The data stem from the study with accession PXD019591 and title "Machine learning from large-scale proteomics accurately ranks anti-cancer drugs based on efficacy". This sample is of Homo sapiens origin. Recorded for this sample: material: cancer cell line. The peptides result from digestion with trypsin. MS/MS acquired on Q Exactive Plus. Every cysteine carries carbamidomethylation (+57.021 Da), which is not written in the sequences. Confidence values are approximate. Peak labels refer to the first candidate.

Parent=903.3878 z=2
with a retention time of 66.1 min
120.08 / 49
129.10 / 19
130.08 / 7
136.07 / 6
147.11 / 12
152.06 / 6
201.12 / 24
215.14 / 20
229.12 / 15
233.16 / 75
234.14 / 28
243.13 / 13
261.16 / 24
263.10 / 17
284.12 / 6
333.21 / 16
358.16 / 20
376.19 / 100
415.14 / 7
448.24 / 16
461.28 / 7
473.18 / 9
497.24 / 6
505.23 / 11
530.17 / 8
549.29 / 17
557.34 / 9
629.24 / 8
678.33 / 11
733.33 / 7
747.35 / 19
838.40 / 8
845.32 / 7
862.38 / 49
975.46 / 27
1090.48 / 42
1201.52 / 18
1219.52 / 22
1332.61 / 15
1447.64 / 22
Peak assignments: y1 +K 147.11; y2 +S 234.14; y3 +V 333.21; y4 +D 448.24; y5 +T 549.29; y6 +E 678.33; y7 +S[+79.9663] 845.32; b2 +IF 261.16; b3 +D 376.19; b6 +LED 733.33; y1-H2O 129.10; y1-NH3 130.08; y7-H3PO4 747.35; y8-H3PO4 862.38; y9-H3PO4 975.46; y10-H3PO4 1090.48; y11-H3PO4 1219.52; y12-H3PO4 1332.61; y13-H3PO4 1447.64; a2 233.16; int. DL-CO 201.12; int. LE-CO 215.14; int. DL 229.12; int. LE 243.13; int. FD 263.10; int. DLE 358.16; int. DLED 473.18; int. FDLE 505.23; immonium F 120.08
Best match: IFDLEDLDS[+79.9663]ETDVSK - 0.99
PTMs: phosphorylation on S9 | Molecular formula: C74H117N16O34P | Monoisotopic mass: 1804.7656 Da | Error: -2.5 ppm | Share of listed intensity explained: 89% | Bond coverage: 10 of 14 | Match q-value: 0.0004 | Protein's organism: Homo sapiens | Neutral mass: 1804.761 Da | Cleavage: one end was not made by the enzyme | Order taken from the database: I1-F2, L4-D6, L7-D8